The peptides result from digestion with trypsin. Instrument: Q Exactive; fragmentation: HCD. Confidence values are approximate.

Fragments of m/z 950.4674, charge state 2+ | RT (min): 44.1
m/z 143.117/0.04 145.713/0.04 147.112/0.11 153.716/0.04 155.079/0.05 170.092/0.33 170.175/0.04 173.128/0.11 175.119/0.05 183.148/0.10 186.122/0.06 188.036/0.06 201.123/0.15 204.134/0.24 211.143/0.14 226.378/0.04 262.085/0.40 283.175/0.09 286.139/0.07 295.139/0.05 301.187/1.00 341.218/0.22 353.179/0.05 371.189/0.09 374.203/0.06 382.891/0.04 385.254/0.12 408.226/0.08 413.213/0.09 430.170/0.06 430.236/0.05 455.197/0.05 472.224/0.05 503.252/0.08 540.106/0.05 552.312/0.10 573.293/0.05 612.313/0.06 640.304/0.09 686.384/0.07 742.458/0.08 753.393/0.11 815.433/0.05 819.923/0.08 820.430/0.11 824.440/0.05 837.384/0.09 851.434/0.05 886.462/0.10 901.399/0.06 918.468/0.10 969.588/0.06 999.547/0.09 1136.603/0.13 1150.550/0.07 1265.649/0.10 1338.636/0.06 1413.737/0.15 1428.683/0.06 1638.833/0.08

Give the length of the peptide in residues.
17 residues.

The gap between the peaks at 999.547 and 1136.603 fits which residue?
That is a gap of 137.056, so it matches histidine (H) (residue mass 137.059).

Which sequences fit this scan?
- [Carbamidomethyl]-GM[Oxidation]PLYEHIAELNGTPGK 90%

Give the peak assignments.
147.112 [y1] | 204.134 [y2] | 301.187 [y3] | 573.293 [y6] | 686.384 [y7] | 815.433 [y8] | 886.462 [y9] | 999.547 [y10] | 1136.603 [y11] | 1265.649 [y12] | 1638.833 [y15] | 819.923 [y15++] | 262.085 [b2] | 472.224 [b4] | 901.399 [b7] | 186.122 [y2-H2O] | 283.175 [y3-H2O] | 295.139 [b3-CH4SO] | 408.226 [b4-CH4SO] | 837.384 [b7-CH4SO] | 1150.550 [b10-CH4SO] | 918.468 [precursor-CH4SO++] | 183.148 [int PL-CO] | 211.143 [int PL] | 430.170 [int YEH] | 503.252 [int PLYE] | 640.304 [int PLYEH] | 753.393 [int PLYEHI] | 820.430 [y15++ 13C]

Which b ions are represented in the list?
b2, b4 and b7.